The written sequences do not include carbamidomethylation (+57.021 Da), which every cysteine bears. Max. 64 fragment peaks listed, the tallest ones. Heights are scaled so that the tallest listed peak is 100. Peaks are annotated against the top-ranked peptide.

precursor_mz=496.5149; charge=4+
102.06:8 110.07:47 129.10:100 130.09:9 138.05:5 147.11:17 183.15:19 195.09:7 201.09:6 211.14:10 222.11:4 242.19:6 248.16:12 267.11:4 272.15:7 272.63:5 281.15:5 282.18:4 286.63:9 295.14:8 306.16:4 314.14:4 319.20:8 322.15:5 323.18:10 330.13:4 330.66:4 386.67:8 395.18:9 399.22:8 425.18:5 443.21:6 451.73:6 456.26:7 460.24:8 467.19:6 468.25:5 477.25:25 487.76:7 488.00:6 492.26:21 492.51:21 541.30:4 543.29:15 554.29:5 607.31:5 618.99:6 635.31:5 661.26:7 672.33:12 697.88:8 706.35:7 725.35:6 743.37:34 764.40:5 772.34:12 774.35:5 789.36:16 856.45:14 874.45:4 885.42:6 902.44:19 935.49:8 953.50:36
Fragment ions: 102.06: imm. E, 110.07: imm. H, 129.10: y1-H2O, 130.09: y1-NH3, 147.11: y1, 183.15: internal PL-CO, 195.09: internal GH, 201.09: internal EA, 211.14: internal PL, 222.11: b4-NH3++, 242.19: internal IK, 248.16: y2, 267.11: internal HE, 272.15: y5++, 282.18: internal PLA, 286.63: b5-NH3++, 295.14: b5++, 306.16: b3-NH3, 319.20: y3, 322.15: b6-NH3++, 323.18: b3, 330.13: internal EAE, 330.66: b6++, 386.67: b7-NH3++, 395.18: b7++, 425.18: internal AQ[Deamidated]SH, 443.21: b4-NH3, 451.73: b8++, 456.26: y4, 460.24: b4, 467.19: internal HEAE, 468.25: y9-H2O++, 477.25: y9++, 492.26: parent-NH3++++, 492.51: parent-NH3++++ isotope, 541.30: y10++, 543.29: y5, 554.29: y15+++, 618.99: y17+++, 635.31: internal PLAQ[Deamidated]SH, 672.33: y6, 697.88: y13++, 725.35: y7-H2O, 743.37: y7, 764.40: b14++, 772.34: b7-NH3, 789.36: b7, 856.45: y8, 874.45: a8, 885.42: b8-NH3, 902.44: b8, 935.49: y9-H2O, 953.50: y9
Peptide: KGHHEAEIKPLAQ[Deamidated]SHATK
Confidence in the match: uncertain, 50%
Competing matches: KGHHEAELKPLAQ[Deamidated]SHATK - uncertain, 50%
Measured neutral mass: 1982.030 Da

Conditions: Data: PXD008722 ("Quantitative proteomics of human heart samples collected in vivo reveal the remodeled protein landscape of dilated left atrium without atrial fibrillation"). The biological source of the sample is Homo sapiens. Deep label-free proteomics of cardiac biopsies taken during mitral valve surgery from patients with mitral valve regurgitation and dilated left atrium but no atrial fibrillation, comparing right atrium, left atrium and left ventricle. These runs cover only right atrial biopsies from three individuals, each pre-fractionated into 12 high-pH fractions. Recorded for this sample: material: right atrium biopsy; clinical group: mitral valve regurgitation; fraction: 11. Peptides were generated by digestion with trypsin. Acquisition: HCD on Q Exactive.